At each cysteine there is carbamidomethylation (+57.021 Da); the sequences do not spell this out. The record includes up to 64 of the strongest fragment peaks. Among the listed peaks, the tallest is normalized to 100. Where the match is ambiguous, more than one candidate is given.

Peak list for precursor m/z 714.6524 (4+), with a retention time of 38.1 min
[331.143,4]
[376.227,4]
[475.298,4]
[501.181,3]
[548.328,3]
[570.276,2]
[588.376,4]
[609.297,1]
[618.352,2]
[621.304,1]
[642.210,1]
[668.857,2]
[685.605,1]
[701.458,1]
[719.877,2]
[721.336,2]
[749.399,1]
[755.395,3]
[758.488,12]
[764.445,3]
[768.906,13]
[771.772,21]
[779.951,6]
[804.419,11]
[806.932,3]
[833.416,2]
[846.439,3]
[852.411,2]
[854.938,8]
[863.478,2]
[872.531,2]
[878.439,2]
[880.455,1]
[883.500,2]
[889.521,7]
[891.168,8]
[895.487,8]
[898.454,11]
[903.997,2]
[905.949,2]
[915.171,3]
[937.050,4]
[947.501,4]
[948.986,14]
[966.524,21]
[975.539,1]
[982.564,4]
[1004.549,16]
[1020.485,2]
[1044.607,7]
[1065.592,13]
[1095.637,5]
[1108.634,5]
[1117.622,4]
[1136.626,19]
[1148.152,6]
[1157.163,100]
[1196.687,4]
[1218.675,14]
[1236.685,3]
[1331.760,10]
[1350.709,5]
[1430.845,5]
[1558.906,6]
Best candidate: IASGDVPETIEGKKVITLDMGLLVAGTK
Probability correct: 0.99
Chemical formula: C126H219N31O41S | Precursor mass error: +2.8 ppm | Bond coverage: 15 of 27 | Organism: Arabidopsis thaliana | Observed mass: 2854.580 Da | Residues the ladder does not order: I1-A2, S3-V6, E8-I10, G12-K13, L23-K28
Peak labels: 570.276 (internal PETIE) | 588.376 (y6) | 701.458 (y7) | 758.488 (y8) | 771.772 (y22(3+)) | 779.951 (y15(2+)) | 852.411 (b9-18) | 872.531 (y17(2+)) | 889.521 (y9) | 891.168 (y26(3+)) | 937.050 (y18(2+)) | 975.539 (b19-17(2+)) | 1004.549 (y10) | 1108.634 (y21(2+)) | 1117.622 (y11) | 1148.152 (y22-18(2+)) | 1157.163 (y22(2+)) | 1218.675 (y12) | 1331.760 (y13) | 1430.845 (y14) | 1558.906 (y15)

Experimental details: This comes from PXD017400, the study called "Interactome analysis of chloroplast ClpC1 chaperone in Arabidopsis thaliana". Sample organism: Arabidopsis thaliana. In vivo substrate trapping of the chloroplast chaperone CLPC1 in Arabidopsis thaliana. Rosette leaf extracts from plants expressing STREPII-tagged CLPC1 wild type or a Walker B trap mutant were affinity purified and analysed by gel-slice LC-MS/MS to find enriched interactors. Recorded for this sample: material: rosette leaf, StrepTactin affinity eluate. The protein sample was treated with trypsin for digestion. Instrument for these spectra: Q Exactive.